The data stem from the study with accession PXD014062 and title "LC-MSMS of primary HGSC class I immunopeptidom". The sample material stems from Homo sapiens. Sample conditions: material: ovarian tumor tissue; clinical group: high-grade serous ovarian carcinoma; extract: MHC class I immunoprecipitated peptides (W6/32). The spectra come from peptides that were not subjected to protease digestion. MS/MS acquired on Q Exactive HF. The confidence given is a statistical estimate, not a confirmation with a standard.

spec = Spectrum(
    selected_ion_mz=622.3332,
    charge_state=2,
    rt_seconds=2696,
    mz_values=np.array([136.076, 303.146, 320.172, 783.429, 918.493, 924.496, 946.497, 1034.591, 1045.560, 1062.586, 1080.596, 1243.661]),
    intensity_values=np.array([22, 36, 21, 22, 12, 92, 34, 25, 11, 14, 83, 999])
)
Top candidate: YRPVRQYVY
Match probability: 90%
Chemical formula: C59H86N16O14
Calculated monoisotopic mass: 1242.6509 Da
Mass error: +0.7 ppm
Matched intensity: 99%
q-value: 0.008
Species: Homo sapiens
Neutral mass: 1242.652 Da
Explained peaks: parent 1243.661, y7 924.496, y8 1080.596, b2-NH3 303.146, b7-NH3 946.497, a8 1034.591, imm(Y) 136.076, b6-NH3 783.429, b2 320.172, b8 1062.586, b8-NH3 1045.560